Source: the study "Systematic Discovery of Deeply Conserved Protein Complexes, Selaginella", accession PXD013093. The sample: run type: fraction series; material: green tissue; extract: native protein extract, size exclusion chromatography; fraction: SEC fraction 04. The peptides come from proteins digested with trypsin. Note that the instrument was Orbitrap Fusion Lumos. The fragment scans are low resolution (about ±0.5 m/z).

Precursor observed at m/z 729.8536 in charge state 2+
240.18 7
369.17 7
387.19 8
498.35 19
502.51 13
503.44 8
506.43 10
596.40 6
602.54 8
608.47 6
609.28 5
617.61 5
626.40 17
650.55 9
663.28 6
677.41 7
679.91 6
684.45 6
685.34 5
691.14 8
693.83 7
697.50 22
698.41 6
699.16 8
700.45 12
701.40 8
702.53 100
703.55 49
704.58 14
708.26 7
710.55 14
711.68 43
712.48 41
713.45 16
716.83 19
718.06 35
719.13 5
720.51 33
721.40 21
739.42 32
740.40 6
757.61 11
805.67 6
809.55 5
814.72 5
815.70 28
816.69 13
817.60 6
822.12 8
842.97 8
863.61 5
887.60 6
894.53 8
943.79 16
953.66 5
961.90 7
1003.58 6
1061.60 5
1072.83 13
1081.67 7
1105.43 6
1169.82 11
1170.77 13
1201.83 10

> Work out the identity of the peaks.
y4	506.43
y6	702.53
y7	815.70
y8	943.79
y9	1072.83
y10	1201.83
b3	387.19
b6	757.61
b8	953.66
y6-H2O	684.45
b2-H2O	240.18
b4-H2O	498.35
b5-H2O	626.40
b6-H2O	739.42
prec-H2O²⁺	720.51
y6 iso1	703.55
y7 iso1	816.69

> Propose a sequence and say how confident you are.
{"EQEEQLPVTEEK": "very high"}